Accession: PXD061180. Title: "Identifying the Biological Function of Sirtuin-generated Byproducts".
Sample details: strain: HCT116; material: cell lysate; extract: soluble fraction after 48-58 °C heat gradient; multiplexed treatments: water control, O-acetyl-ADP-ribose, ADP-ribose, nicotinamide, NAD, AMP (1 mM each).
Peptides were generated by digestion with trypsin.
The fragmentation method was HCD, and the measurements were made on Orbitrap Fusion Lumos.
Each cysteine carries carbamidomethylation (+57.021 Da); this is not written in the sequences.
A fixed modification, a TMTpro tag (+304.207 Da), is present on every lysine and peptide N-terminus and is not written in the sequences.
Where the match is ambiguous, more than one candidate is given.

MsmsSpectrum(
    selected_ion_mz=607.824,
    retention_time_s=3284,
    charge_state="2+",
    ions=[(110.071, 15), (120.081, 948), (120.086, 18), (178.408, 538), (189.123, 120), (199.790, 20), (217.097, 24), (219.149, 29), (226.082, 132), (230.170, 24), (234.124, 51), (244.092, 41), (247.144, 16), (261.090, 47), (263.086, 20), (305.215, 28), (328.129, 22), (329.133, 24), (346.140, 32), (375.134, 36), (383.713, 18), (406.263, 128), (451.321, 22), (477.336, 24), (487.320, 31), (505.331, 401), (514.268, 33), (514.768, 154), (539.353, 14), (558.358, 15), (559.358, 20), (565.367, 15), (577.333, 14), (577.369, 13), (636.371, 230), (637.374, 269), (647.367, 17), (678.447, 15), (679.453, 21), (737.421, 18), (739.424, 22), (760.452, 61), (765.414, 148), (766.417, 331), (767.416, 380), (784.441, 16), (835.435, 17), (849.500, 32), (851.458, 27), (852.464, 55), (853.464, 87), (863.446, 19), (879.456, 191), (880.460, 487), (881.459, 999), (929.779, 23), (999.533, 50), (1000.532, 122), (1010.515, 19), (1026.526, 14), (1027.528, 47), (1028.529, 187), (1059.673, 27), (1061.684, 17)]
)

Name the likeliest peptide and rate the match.
TVMENFVA
Assignment confidence: confident

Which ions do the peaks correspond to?
imm(F) 120.081, y2 189.123, tag ion 305.215, int(MEN) 375.134, b1 406.263, a2 477.336, b2-H2O 487.320, b2 505.331, b3 636.371, a4 737.421, b4 765.414, a5 851.458, b5 879.456, b6 1026.526

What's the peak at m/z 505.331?
That's b2 at m/z 505.331, in other words the first 2 residues (TV), charge 1+.